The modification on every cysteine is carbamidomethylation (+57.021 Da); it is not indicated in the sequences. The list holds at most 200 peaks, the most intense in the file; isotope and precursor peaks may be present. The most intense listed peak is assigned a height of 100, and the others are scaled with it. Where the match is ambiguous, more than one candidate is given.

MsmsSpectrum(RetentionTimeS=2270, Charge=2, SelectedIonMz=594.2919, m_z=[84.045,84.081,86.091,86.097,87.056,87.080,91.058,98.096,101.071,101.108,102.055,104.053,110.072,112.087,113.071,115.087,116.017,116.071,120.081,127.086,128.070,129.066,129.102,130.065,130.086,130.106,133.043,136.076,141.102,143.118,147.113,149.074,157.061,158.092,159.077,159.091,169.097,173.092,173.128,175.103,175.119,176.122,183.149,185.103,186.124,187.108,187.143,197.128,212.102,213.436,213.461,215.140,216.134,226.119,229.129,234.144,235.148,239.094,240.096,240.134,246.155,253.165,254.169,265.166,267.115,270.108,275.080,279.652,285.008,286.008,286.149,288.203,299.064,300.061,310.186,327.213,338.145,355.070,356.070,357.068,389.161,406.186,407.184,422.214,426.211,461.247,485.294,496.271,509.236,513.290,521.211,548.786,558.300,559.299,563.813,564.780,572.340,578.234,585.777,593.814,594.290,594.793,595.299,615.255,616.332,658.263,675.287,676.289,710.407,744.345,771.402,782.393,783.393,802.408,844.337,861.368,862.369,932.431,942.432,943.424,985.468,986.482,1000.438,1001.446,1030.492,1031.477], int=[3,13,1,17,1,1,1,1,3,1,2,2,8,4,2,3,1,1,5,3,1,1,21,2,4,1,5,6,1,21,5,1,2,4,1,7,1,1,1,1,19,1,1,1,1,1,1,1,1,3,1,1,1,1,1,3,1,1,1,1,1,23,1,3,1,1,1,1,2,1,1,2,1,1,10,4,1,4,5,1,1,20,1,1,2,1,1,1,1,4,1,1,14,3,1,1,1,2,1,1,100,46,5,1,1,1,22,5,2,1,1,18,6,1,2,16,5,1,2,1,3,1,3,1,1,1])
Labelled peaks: parent++ = 594.290 | parent++ M+1 = 594.793 | y6 = 675.287 | a2 = 143.118 | y3 = 406.186 | y1 = 175.119 | b7 = 782.393 | Imm-L/I = 86.097 | y7 = 861.368 | b3-NH3 = 310.186 | Imm-W = 159.091 | b7 M+1 = 783.393 | y6 M+1 = 676.289 | Imm-C(cam) = 133.043 | y7 M+1 = 862.369 | parent++ M+2 = 595.299 | Imm-R-NH3 = 112.087 | y1-NH3 = 158.092 | b3 = 327.213 | b4 = 513.290 | y8-NH3 = 1000.438 | y7-NH3 = 844.337 | y5 = 578.234 | b8 = 942.432 | y2-NH3 = 229.129 | y6++ = 338.145 | b4-NH3 = 496.271 | y2 = 246.155 | y6-NH3 = 658.263 | y8++ = 509.236 | y8-NH3 M+1 = 1001.446 | y3-NH3 = 389.161 | y1 M+1 = 176.122 | a4 = 485.294 | PGD internal = 270.108 | parent-NH3++ = 585.777 | y4 = 521.211
Rank 1: GLRWPGDCAR
Confidence in the match: 99%
Modified residues: only the fixed ones
Precursor error: +2.3 ppm
Intensity explained: 63%
Backbone bonds with an ion: 8 of 9
Source protein: Uncharacterized protein (DPMN_037637, A0A9D4RQ01)
Observed mass: 1186.569 Da
Specificity: one end was not made by the enzyme
Residues the ladder does not order: G1-L2

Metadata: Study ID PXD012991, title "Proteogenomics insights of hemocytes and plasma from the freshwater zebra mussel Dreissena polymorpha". Species: Dreissena polymorpha. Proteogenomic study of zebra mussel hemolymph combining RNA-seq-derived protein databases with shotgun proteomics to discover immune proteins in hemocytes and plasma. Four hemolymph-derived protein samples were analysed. The protein sample was treated with trypsin for digestion. Mass spectrometer: Q Exactive.